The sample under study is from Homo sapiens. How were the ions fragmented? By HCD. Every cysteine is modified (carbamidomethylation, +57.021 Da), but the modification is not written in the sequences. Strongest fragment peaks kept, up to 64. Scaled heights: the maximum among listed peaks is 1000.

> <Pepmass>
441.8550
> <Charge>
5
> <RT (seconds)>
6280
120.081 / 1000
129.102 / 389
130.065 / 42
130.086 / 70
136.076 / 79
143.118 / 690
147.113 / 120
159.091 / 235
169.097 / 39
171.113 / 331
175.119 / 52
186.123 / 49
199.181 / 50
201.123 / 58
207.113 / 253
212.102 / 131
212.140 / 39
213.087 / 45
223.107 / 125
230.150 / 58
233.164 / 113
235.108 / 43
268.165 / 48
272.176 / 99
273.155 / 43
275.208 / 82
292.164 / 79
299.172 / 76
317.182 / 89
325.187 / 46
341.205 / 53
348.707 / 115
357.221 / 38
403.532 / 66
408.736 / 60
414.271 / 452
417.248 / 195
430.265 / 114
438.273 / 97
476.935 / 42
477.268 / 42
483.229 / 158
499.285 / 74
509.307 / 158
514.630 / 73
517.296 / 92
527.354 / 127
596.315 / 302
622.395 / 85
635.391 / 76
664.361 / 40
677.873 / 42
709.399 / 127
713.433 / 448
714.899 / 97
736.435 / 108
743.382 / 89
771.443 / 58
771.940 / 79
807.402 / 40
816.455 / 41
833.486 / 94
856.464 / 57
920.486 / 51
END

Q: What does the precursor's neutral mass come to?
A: 2204.239 Da, obtained as 5 × (m/z − 1.00728).

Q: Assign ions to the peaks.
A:
Imm-F: 120.081
y1-H2O: 129.102
y1-NH3: 130.086
Imm-Y: 136.076
y1: 147.113
b2-H2O: 212.140
b2: 230.150
y2: 275.208
b3-H2O: 299.172
b3: 317.182
LPN internal: 325.187
y7-NH3 2+: 408.736
y7 2+: 417.248
b4: 430.265
y3: 438.273
y12 3+: 476.935
y12 3+ 13C: 477.268
NRPD internal: 483.229
b5-H2O: 499.285
y4: 509.307
y13 3+: 514.630
b5: 517.296
y5: 622.395
b6: 664.361
b12-H2O 2+: 677.873
y12 2+: 714.899
y6: 736.435
y13 2+: 771.443
y13 2+ 13C: 771.940
y7-NH3: 816.455
y7: 833.486

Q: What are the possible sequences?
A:
1. KTSLSFLNRPDLPNLAYKK (prob. 99%)

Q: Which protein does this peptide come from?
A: Palmitoyl-protein thioesterase ABHD10, mitochondrial (ABHD10, Q9NUJ1), residues 52 to 70.

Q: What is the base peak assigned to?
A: m/z: 120.081 | Ion: Imm-F | Description: the immonium ion of phenylalanine